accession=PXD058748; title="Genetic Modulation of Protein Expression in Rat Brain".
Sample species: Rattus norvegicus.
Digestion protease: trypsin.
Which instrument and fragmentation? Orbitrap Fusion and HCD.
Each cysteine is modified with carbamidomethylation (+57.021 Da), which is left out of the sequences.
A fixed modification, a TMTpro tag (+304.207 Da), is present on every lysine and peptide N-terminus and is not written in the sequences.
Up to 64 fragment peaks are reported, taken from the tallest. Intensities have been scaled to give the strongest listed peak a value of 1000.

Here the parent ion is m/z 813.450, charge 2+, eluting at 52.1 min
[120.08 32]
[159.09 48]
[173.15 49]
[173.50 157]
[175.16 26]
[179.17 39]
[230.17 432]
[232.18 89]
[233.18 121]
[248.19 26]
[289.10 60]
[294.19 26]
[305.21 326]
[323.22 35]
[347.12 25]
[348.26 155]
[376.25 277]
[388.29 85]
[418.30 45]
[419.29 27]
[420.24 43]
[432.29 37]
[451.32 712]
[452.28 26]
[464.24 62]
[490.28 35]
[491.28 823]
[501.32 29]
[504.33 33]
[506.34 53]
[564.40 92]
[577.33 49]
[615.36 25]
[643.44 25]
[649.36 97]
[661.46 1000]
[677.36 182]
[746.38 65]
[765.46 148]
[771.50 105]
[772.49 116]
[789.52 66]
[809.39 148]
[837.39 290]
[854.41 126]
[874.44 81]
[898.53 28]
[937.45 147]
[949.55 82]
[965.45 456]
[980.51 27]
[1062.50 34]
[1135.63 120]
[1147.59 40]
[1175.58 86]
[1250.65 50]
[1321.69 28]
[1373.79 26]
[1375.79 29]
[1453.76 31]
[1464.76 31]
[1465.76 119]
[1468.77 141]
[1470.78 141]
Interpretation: ADWCQPLK (99%)
Formula: C61[13C]14H118N14[15N]4O19S
Matched intensity: 68%
Bond coverage: 7 of 7
Residues whose order the peaks leave open: none
Interpreted peaks: immonium W 159.09; internal-CQ 289.10; intact tag 305.21; internal-WC 347.12; a1 348.26; b1 376.25; y1 451.32; b2 491.28; y2 564.40; y3-H2O 643.44; a3 649.36; y3 661.46; b3 677.36; y4-H2O 771.50; y4-NH3 772.49; y4 789.52; a4 809.39; b4 837.39; a5 937.45; y5 949.55; b5 965.45; b6 1062.50; y6 1135.63; a7 1147.59; b7 1175.58; y7 1250.65